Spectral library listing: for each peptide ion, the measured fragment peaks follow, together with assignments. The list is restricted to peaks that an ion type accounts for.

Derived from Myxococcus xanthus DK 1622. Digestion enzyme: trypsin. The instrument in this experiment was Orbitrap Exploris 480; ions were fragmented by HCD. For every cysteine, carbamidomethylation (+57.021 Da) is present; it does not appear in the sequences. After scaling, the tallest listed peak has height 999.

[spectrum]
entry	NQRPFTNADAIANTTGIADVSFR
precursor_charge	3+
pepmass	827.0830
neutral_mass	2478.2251
mz Height assignment
399.210 175 b3
409.222 188 y3
508.289 243 y4
522.749 640 b9^2+
549.752 241 b10-NH3^2+
558.266 935 b10^2+
614.811 180 b11^2+
623.315 193 y5
650.325 175 b12^2+
694.355 557 y6
757.872 199 b14^2+
799.387 144 b15-H2O^2+
807.438 232 y7
821.410 264 p-NH3^3+
864.456 999 y8
965.504 686 y9
1044.489 218 b9
1066.548 383 y10
1115.520 858 b10
1162.590 147 y11-H2O
1163.586 198 y11-NH3
1180.592 501 y11
1228.618 452 b11
1233.619 155 y12-H2O
1234.619 268 y12-NH3
1251.639 506 y12
1299.652 326 b12
1413.699 133 b13
Reliability: 99%

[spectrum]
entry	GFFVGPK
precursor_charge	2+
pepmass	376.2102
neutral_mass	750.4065
mz Height assignment
267.150 39 internal FF-CO
274.165 28 y5^2+
283.177 41 y3-H2O
295.144 13 internal FF
301.187 594 y3
304.167 18 internal FVG
347.701 30 y6^2+
352.166 45 b3
400.256 309 y4
547.325 999 y5
Reliability: 99%